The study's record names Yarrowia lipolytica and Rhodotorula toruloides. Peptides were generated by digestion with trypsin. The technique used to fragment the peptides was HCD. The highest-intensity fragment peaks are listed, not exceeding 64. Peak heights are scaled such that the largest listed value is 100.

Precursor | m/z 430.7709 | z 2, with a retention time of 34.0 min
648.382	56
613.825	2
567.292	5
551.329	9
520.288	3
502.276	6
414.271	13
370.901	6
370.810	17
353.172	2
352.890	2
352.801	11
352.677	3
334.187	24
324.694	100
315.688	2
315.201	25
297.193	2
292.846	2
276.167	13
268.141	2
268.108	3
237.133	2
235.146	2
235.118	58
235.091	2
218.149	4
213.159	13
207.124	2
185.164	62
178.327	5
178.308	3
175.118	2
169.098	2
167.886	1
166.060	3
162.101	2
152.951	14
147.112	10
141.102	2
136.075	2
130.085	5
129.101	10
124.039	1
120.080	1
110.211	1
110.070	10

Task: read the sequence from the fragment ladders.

The precursor ion (m/z 430.7709, charge 2+) has a neutral mass of 859.527 Da.

The y series is read from the C-terminus and starts from water plus a proton (19.018):
y1 147.112: +128.094 = K
y2 218.149: +71.037 = A
y3 315.201: +97.052 = P
y4 414.271: +99.070 = V
y5 551.329: +137.058 = H
y6 648.382: +97.053 = P
Remaining mass between the last y ion and MH+: 212.15 = a mass that would fit L/I + V

Together the steps give <gap 212.15>PHVPAK, with each open stretch written as its mass.

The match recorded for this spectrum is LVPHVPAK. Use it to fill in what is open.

LV weighs 212.152, for the gap of 212.15.
Calculated mass 859.528 Da; observed 859.527 Da.

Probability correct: 99%
Ion assignments:
mz,ion
324.694,y6(2+)
185.164,a2
235.118,int. PH
648.382,y6
315.201,y3
334.187,int. VPH
414.271,y4
213.159,b2
276.167,y5(2+)
147.112,y1
129.101,y1-18
110.070,Imm-H
551.329,y5
502.276,int. PHVPA
130.085,y1-17
218.149,y2
141.102,int. PA-28
237.133,int. HV
169.098,int. PA
207.124,int. PH-28
297.193,y3-18